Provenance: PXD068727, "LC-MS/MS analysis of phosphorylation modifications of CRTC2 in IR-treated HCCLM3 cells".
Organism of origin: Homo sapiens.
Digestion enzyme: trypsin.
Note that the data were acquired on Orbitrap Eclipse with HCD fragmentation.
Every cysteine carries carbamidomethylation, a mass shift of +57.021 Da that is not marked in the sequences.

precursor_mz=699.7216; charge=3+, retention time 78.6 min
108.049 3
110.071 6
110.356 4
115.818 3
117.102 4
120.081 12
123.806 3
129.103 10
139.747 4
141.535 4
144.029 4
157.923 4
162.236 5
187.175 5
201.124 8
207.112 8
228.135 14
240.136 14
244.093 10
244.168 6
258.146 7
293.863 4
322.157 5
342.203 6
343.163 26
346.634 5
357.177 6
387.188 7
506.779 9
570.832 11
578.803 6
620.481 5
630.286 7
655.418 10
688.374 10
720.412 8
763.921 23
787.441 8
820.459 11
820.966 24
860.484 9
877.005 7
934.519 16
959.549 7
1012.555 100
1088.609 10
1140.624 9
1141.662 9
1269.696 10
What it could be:
- KEESLKSPLKPESQLDLR 40%
Marked peaks:
108.049 3 ?
110.071 6 ?
110.356 4 ?
115.818 3 ?
117.102 4 ?
120.081 12 ?
123.806 3 ?
129.103 10 ?
139.747 4 ?
141.535 4 ?
144.029 4 ?
157.923 4 ?
162.236 5 ?
187.175 5 ?
201.124 8 ?
207.112 8 ?
228.135 14 ?
240.136 14 b2-18
244.093 10 ?
244.168 6 ?
258.146 7 b2
293.863 4 ?
322.157 5 ?
342.203 6 int LDL
343.163 26 ?
346.634 5 ?
357.177 6 int QLD
387.188 7 b3
506.779 9 b9^2
570.832 11 b10^2
578.803 6 ?
620.481 5 ?
630.286 7 ?
655.418 10 ?
688.374 10 ?
720.412 8 ?
763.921 23 ?
787.441 8 ?
820.459 11 ?
820.966 24 ?
860.484 9 ?
877.005 7 ?
934.519 16 ?
959.549 7 ?
1012.555 100 b9
1088.609 10 ?
1140.624 9 ?
1141.662 9 ?
1269.696 10 ?